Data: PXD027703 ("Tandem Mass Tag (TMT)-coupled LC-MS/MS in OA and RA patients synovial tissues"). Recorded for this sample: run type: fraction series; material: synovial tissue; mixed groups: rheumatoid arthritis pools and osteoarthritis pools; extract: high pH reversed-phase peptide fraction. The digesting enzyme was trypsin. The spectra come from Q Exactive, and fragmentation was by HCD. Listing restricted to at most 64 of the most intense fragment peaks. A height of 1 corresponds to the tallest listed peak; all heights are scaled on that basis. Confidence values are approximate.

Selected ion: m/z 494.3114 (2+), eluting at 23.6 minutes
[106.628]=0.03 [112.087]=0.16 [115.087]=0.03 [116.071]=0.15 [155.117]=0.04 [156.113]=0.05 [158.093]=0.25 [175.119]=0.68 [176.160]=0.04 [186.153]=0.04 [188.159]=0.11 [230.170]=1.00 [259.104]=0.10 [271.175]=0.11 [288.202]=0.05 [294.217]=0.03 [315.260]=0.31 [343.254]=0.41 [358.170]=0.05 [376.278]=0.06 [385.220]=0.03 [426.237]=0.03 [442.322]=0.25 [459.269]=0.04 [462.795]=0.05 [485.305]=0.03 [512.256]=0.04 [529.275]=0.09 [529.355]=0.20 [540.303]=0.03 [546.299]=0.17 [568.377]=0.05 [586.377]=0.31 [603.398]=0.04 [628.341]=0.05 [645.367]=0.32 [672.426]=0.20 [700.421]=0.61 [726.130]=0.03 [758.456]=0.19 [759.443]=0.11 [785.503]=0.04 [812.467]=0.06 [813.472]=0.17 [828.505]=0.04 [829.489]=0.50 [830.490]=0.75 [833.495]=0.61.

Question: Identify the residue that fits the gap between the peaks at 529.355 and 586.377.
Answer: With a residue mass of 57.021, glycine (G) matches the gap of 57.022.

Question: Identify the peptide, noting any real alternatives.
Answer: (+229.16)-IVSGNLR [good]

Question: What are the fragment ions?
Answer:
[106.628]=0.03[?] [112.087]=0.16[immonium R-NH3] [115.087]=0.03[?] [116.071]=0.15[?] [155.117]=0.04[?] [156.113]=0.05[?] [158.093]=0.25[y1-NH3] [175.119]=0.68[y1] [176.160]=0.04[?] [186.153]=0.04[?] [188.159]=0.11[?] [230.170]=1.00[intact tag] [259.104]=0.10[internal-SGN] [271.175]=0.11[y2-NH3] [288.202]=0.05[y2] [294.217]=0.03[?] [315.260]=0.31[a1] [343.254]=0.41[b1] [358.170]=0.05[internal-VSGN] [376.278]=0.06[?] [385.220]=0.03[y3-NH3] [426.237]=0.03[?] [442.322]=0.25[b2] [459.269]=0.04[y4] [462.795]=0.05[?] [485.305]=0.03[prec-H2O(2+)] [512.256]=0.04[?] [529.275]=0.09[y5-NH3] [529.355]=0.20[b3] [540.303]=0.03[?] [546.299]=0.17[y5] [568.377]=0.05[?] [586.377]=0.31[b4] [603.398]=0.04[?] [628.341]=0.05[y6-NH3] [645.367]=0.32[y6] [672.426]=0.20[a5] [700.421]=0.61[b5] [726.130]=0.03[?] [758.456]=0.19[?] [759.443]=0.11[?] [785.503]=0.04[?] [812.467]=0.06[?] [813.472]=0.17[?] [828.505]=0.04[?] [829.489]=0.50[?] [830.490]=0.75[?] [833.495]=0.61[?].

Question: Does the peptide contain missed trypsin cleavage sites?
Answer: None.